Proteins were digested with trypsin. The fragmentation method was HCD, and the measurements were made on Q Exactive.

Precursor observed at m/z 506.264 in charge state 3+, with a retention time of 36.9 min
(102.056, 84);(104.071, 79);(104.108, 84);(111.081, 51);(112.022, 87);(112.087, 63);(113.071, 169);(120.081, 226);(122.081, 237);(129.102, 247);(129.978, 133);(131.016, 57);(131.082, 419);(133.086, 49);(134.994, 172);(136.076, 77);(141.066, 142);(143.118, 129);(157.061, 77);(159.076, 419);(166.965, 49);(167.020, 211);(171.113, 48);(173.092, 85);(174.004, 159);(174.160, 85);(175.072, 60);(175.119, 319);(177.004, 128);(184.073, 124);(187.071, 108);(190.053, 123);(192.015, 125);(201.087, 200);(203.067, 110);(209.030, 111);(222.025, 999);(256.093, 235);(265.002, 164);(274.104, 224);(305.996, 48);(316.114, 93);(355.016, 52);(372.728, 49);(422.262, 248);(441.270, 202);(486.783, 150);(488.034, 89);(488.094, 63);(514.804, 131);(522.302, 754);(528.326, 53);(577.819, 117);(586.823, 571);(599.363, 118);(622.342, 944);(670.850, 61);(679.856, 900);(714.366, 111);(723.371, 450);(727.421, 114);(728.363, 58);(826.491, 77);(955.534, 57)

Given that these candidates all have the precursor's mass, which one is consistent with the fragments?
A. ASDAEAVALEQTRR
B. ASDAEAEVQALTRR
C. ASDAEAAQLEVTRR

Candidate B.

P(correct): 99%
Ions assigned:
mz,ion
175.119,y1
372.728,y6 2+
422.262,y7 2+
486.783,y8 2+
522.302,y9 2+
586.823,y10 2+
622.342,y11 2+
679.856,y12 2+
723.371,y13 2+
159.076,b2
274.104,b3
528.326,y4-NH3
599.363,y5-NH3
727.421,y6-NH3
826.491,y7-NH3
955.534,y8-NH3
577.819,y10-H2O 2+
670.850,y12-H2O 2+
714.366,y13-H2O 2+
141.066,b2-H2O
256.093,b3-H2O
131.082,a2
173.092,internal AE-CO
175.072,internal SD-CO
187.071,internal DA
201.087,internal AE
203.067,internal SD
316.114,internal DAE
102.056,immonium E
112.087,immonium R-NH3